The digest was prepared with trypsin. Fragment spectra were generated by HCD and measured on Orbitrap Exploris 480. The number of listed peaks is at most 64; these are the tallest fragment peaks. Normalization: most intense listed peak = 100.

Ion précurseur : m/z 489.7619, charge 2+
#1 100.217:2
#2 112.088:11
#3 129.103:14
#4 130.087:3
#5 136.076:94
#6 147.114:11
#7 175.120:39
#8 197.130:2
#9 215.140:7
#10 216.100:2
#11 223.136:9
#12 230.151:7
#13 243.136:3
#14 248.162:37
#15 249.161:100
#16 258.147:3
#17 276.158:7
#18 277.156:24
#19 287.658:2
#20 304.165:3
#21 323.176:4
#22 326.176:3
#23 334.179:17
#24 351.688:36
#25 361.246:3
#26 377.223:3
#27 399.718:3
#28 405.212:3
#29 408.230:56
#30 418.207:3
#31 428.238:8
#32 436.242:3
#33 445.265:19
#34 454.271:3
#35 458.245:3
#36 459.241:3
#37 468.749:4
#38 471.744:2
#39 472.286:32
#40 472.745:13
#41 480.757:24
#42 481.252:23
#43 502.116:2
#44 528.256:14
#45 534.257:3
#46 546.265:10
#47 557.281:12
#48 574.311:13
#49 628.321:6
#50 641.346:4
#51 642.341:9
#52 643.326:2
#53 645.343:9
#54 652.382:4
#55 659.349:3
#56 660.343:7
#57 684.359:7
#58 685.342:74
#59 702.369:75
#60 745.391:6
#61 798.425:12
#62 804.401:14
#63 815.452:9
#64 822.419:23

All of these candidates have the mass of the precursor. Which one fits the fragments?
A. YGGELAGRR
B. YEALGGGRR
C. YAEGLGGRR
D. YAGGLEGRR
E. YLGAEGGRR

Option E, YLGAEGGRR. Matched b and y ions per candidate: 4 for A, 7 for B, 7 for C, 4 for D and 16 for E.

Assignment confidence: 0.99
Assigned peaks:
m/z 112.088: imm R-NH3
m/z 136.076: imm Y
m/z 175.120: y1+
m/z 223.136: y4++
m/z 249.161: a2+
m/z 277.156: b2+
m/z 287.658: y5++
m/z 323.176: y6++
m/z 334.179: b3+
m/z 351.688: y7++
m/z 377.223: a4+
m/z 399.718: y8-NH3++
m/z 405.212: b4+
m/z 408.230: y8++
m/z 428.238: y4-NH3+
m/z 445.265: y4+
m/z 480.757: prec-H2O++
m/z 481.252: prec-NH3++
m/z 534.257: b5+
m/z 557.281: y5-NH3+
m/z 574.311: y5+
m/z 628.321: y6-NH3+
m/z 645.343: y6+
m/z 684.359: y7-H2O+
m/z 685.342: y7-NH3+
m/z 702.369: y7+
m/z 798.425: y8-NH3+
m/z 804.401: b8+
m/z 815.452: y8+